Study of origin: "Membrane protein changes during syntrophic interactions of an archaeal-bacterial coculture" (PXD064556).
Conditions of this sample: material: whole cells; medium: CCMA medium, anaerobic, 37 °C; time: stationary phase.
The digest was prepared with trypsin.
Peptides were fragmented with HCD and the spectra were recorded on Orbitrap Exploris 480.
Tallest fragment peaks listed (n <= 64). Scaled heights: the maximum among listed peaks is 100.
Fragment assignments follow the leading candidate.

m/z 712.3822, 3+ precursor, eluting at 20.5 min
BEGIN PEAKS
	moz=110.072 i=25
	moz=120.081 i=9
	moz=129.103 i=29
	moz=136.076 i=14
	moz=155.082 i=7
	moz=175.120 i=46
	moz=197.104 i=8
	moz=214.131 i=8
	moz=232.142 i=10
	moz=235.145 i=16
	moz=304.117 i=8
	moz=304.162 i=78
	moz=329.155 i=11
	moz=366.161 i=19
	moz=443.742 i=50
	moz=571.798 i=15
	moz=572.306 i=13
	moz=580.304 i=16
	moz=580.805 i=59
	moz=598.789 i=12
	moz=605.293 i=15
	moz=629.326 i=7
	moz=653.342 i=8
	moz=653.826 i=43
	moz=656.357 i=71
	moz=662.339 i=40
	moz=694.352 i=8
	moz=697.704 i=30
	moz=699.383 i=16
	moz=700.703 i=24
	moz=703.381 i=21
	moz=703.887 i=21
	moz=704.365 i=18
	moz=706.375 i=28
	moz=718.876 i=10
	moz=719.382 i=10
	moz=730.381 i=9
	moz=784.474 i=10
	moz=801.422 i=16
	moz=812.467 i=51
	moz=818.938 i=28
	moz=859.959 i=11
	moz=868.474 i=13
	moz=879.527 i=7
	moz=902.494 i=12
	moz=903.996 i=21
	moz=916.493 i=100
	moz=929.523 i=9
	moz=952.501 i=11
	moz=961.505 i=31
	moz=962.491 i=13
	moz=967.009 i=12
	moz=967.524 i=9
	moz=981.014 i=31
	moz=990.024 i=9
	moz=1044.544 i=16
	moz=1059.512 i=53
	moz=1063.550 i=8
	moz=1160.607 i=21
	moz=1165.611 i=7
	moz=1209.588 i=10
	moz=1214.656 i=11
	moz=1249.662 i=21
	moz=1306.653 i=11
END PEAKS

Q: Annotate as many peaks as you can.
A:
ion	m/z
y1 +R	175.120
y2 +E	304.162
y5 +PVE	629.326
y6 +T	730.381
y7++ +R	443.742
y11++	662.339
y12++ +L	718.876
y14++ +SL	818.938
y15++ +V	868.474
y16++ +A	903.996
y17++ +D	961.505
b2 +GR	214.131
b3 +D	329.155
b7	699.383
b8 +L	812.467
b12	1249.662
b13++ +R	703.381
b17++	916.493
b18++ +E	981.014
y10-NH3	1209.588
y10-NH3++	605.293
y11-NH3	1306.653
y11-NH3++	653.826
y15-NH3++	859.959
y17-H2O++	952.501
b2-NH3	197.104
a8	784.474
prec-H2O+++	706.375
b13++ isotope	703.887
y12++ isotope	719.382

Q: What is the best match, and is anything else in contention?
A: GRDAVSLLPPQDRTPVEER - confident

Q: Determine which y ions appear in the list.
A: y1, y2, y5, y6, y7, y11, y12, y14, y15, y16 and y17.

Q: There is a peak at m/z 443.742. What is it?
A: m/z 443.742 is y7++: the last 7 residues (RTPVEER), charge 2+.

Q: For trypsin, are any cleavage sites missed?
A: After R2 and R13; 2 in total.

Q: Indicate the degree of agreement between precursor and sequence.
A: Calculated m/z 712.3783 implies an error of +5.5 ppm.